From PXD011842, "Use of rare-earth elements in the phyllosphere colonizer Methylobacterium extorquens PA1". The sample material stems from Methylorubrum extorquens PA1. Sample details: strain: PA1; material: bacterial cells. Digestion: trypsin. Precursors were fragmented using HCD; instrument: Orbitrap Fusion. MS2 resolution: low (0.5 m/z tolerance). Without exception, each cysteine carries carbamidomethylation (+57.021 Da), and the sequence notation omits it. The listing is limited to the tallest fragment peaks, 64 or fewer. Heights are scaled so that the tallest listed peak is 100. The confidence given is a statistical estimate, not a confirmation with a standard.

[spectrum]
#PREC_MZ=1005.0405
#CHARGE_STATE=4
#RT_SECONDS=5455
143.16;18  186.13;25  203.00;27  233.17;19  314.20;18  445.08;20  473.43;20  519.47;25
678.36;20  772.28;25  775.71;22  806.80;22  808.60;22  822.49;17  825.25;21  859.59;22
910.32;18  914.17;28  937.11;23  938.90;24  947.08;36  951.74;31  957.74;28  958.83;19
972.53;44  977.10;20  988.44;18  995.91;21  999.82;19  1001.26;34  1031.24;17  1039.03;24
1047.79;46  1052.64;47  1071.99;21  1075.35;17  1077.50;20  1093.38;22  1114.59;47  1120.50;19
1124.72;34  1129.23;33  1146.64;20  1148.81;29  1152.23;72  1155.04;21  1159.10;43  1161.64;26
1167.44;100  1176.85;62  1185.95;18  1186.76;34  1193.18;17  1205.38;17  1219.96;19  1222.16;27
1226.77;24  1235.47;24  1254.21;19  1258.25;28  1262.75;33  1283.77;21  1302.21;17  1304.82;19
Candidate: VMELAPTKPAEHLMVLNLSGRGDKDIPQVAQIFGQTL (90%)
PTMs: none
Elemental formula: C178H294N48O53S2
Calculated monoisotopic mass: 4016.1227 Da
Precursor error: +2.5 ppm
Intensity explained: 25%
Backbone bonds with an ion: 11 of 36
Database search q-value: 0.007
Residues whose order the peaks leave open: V1-L4, P6-E11, L13-M14, L18-V29, A30-Q31, I32-Q35, T36-L37
Interpreted peaks: 203.00: a2 | 233.17: y2 | 473.43: b4 | 678.36: y6 | 1047.79: b29+++ | 1071.99: y20++ | 1129.23: y21++ | 1159.10: y32+++ | 1167.44: b11 | 1185.95: y22++ | 1219.96: b34+++ or y34+++ | 1235.47: y23++ | 1262.75: b35+++ | 1304.82: b12